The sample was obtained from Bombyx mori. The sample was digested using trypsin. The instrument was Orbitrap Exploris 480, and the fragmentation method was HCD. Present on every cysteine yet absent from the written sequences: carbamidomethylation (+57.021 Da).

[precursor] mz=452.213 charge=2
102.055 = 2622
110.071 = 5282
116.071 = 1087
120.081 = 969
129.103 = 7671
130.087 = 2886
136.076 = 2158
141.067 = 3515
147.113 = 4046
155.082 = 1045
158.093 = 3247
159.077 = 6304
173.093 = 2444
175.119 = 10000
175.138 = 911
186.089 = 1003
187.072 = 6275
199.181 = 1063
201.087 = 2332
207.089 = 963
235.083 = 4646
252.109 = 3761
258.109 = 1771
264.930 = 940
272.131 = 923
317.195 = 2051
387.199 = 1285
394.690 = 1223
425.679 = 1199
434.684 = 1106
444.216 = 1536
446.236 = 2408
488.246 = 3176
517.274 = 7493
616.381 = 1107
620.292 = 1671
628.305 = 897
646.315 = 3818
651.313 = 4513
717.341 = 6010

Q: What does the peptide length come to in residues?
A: Number of residues: 9.

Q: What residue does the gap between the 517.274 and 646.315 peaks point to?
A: Peak-to-peak difference 129.041; matches glutamate (E), residue mass 129.043.

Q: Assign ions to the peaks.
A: 102.055 (imm(E)), 158.093 (y1-NH3), 159.077 (a2), 173.093 (int. EA-CO), 175.119 (y1), 187.072 (b2), 201.087 (int. EA), 258.109 (b3), 317.195 (y3), 446.236 (y4), 517.274 (y5), 628.305 (y6-H2O), 646.315 (y6)

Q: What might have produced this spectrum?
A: GEAEAEAAR
Estimated confidence: confident

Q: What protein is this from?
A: PIPK domain-containing protein (A0A8R2R8L8), residues 337 to 345 (shared; other genes: 3).

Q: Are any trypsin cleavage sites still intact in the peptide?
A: There are none.

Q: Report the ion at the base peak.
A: At m/z 175.119 the ion is y1, which denotes the last residue (R), charge 1+.